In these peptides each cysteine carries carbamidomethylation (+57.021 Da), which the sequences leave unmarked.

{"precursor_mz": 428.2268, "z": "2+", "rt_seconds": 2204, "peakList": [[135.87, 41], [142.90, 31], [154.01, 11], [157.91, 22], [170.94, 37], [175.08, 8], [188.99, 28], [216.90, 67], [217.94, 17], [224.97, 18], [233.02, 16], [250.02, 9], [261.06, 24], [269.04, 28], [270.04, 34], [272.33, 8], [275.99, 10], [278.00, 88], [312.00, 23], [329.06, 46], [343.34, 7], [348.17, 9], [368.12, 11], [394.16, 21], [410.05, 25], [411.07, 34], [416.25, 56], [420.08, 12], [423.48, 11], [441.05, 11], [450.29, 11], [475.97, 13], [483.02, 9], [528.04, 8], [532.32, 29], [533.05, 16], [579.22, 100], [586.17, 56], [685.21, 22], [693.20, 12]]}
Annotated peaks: 135.87 (imm(Y)), 142.90 (a2), 157.91 (y1-NH3), 170.94 (b2), 175.08 (y1), 270.04 (b3), 275.99 (y2), 343.34 (y5(2+)), 586.17 (y4), 685.21 (y5)
Matches:
1) GLVYM[+15.9949]TR: almost certain
Modified residues: oxidation on M5
Calculated monoisotopic mass: 854.4320 Da
Error: +8.2 ppm
Intensity explained: 26%
Bond coverage: 4 of 6
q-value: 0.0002
Taxon: Escherichia coli
Precursor neutral mass: 854.439 Da
Order not fixed by the main ion series: G1-L2, Y4-M5

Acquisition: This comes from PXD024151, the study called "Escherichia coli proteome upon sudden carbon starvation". Organism: Escherichia coli. Sample conditions: material: cells. The proteins underwent trypsin digestion. Measured on LTQ Orbitrap Elite (CID). The fragment scans are low resolution (about ±0.5 m/z).